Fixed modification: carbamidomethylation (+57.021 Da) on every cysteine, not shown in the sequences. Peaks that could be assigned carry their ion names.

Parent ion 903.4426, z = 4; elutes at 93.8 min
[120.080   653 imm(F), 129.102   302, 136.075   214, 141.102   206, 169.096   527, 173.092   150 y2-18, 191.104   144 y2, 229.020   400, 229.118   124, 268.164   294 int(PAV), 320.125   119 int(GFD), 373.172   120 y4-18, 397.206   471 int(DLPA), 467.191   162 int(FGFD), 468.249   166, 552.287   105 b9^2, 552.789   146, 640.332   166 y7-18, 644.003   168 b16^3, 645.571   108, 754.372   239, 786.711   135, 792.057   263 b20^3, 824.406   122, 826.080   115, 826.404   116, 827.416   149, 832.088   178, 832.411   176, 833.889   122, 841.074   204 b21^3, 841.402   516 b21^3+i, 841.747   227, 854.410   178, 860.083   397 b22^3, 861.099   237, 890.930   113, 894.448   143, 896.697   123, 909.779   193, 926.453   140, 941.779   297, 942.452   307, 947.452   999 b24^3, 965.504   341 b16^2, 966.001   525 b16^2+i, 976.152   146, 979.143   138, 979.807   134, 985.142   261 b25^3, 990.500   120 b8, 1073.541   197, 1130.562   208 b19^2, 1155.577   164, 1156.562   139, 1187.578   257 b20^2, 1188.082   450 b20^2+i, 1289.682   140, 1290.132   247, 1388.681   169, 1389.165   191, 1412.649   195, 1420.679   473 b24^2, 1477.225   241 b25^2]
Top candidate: KAAM[+15.9949]RETWLSENQRLVSQDNFGFDLPAVEAAT
Confidence: 90%
Alternatives: none
Mods: oxidation on M4; Elemental formula: C157H244N44O52S; Calculated mass: 3609.7522 Da; Error: -3.0 ppm; Matched intensity: 51%; Bond coverage: 10 of 31; Species: Homo sapiens; Precursor neutral mass: 3609.741 Da; Residues the ladder does not order: K1-W8, S10-V16, S17-D19, F23-D24, P26-A30, A31-T32

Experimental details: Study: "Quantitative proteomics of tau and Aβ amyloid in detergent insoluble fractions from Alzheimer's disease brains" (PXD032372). The biological source of the sample is Homo sapiens. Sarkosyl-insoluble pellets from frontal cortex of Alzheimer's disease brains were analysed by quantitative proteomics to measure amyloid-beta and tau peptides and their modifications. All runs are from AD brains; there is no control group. The sample: material: frontal cortex; clinical group: Alzheimer's disease. The peptides result from digestion with Lys-N. Setup: Orbitrap Eclipse, HCD.